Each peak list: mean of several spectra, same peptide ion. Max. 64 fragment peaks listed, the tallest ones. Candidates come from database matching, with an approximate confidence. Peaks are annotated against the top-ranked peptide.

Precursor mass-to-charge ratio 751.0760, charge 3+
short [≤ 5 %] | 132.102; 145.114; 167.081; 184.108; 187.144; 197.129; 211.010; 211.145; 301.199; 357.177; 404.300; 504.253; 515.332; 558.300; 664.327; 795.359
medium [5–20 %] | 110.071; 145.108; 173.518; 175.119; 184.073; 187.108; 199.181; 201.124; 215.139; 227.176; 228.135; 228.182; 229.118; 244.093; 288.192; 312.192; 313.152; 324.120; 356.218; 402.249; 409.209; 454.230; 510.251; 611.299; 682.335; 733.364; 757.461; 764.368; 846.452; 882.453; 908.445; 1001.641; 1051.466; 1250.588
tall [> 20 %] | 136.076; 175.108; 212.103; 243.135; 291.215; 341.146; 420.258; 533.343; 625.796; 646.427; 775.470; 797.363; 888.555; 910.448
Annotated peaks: 145.108 (intact tag); 184.108 (int(PN-CO)); 199.181 (int(LI-CO)); 201.124 (int(DL-CO)); 211.145 (int(LP)); 212.103 (int(PN)); 215.139 (int(EL-CO)); 227.176 (int(LI)); 229.118 (int(DL)); 243.135 (int(EL)); 244.093 (int(NE)); 291.215 (y1+); 341.146 (int(PNE)); 356.218 (int(ELI)); 357.177 (int(NEL)); 402.249 (y2-H2O+); 420.258 (y2+); 454.230 (int(LPNE)); 510.251 (b3+); 515.332 (y3-H2O+); 533.343 (y3+); 611.299 (b4+); 646.427 (y4+); 664.327 (b5-H2O+); 682.335 (b5+); 733.364 (b6-CH4SO+); 757.461 (y5-H2O+); 775.470 (y5+); 797.363 (b6+); 846.452 (b7-CH4SO+); 882.453 (a7+); 888.555 (y6+); 910.448 (b7+); 1001.641 (y7+); 1250.588 (b10+)
First choice: (itraq4)-AFM(ox)TADLPNELIELLEK(itraq4)
Probability: 0.99
Mods: an iTRAQ 4-plex tag on the N-terminus, oxidation on M3 and an iTRAQ 4-plex tag on K17; Theoretical neutral mass: 2250.2061 Da; Bond coverage: 12 of 16; Order not fixed by the main ion series: A1-M3, P8-E10

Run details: Species of origin: Plasmodium falciparum. Peptides were fragmented with HCD.